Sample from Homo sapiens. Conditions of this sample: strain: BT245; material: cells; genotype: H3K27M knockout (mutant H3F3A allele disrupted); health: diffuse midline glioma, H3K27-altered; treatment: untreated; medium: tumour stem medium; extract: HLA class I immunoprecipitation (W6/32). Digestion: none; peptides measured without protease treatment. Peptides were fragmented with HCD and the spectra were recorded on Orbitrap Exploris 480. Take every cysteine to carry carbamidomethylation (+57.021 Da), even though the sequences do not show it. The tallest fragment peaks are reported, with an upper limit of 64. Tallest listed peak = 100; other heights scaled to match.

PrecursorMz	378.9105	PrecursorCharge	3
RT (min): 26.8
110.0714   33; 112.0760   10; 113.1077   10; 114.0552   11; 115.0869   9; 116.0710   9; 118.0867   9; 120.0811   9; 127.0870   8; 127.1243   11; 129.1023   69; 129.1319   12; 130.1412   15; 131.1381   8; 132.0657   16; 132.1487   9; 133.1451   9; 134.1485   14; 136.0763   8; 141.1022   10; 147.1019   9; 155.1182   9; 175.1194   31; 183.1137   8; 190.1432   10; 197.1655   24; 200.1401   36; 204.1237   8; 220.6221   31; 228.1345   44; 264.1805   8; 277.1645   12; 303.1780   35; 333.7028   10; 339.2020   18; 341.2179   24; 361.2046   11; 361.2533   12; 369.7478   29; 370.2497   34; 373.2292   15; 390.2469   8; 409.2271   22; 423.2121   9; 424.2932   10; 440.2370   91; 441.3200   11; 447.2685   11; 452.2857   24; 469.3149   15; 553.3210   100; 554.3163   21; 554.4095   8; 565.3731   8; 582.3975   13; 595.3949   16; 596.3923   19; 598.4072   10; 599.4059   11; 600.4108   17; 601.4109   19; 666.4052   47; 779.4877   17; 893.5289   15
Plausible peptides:
1. KINLIIHQR (confidence 0.99)
Modified residues: none; Bonds covered: 7 of 8; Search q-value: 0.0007
Annotation: immonium H 110.0714, y_1 175.1194, int IN-CO 200.1401, y_3 2+ 220.6221, int IN 228.1345, y_4 2+ 277.1645, y_2 303.1780, y_5 2+ 333.7028, b_3-NH3 339.2020, int INL 341.2179, precursor-NH3 3+ 373.2292, y_6 2+ 390.2469, y_3-NH3 423.2121, y_3 440.2370, a_4 441.3200, y_7 2+ 447.2685, b_4-NH3 452.2857, b_4 469.3149, y_4 553.3210, b_5-NH3 565.3731, b_5 582.3975, y_5 666.4052, y_6 779.4877, y_7 893.5289